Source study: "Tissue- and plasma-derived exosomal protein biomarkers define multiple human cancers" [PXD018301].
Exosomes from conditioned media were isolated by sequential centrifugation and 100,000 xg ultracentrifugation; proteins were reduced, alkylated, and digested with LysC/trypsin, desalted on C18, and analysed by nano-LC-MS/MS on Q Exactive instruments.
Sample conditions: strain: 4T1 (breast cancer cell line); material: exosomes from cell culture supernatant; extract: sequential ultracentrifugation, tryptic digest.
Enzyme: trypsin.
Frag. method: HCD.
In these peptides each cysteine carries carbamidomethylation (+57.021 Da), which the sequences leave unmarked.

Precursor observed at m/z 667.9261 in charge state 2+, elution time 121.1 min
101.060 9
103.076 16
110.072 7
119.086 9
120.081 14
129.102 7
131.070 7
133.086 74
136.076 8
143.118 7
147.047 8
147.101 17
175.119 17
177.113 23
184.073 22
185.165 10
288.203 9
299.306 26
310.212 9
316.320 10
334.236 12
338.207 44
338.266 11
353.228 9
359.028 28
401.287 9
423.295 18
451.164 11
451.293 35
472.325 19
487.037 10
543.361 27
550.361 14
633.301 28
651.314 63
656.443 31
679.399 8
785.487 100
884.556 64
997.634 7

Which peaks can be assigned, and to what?
175.119 -> y1 +R, 288.203 -> y2 +L, 401.287 -> y3 +L, 472.325 -> y4 +A, 543.361 -> y5 +A, 656.443 -> y6 +L, 785.487 -> y7 +E, 884.556 -> y8 +V, 997.634 -> y9 +L, 338.207 -> b3 +[Gln->pyro-Glu]-QLL, 451.293 -> b4 +L, 550.361 -> b5 +V, 679.399 -> b6 +E, 310.212 -> a3, 423.295 -> a4

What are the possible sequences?
[Gln->pyro-Glu]-QLLLVELAALLR (confidence 99%)

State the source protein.
Tumor necrosis factor alpha-induced protein 2 (Tnfaip2, Q61333, Mus musculus), residues 425 to 436.

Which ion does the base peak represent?
The ion at m/z 785.487 is y7, corresponding to the last 7 residues (ELAALLR), charge 1+.

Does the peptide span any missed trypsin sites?
Zero missed sites.

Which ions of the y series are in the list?
y1, y2, y3, y4, y5, y6, y7, y8 and y9.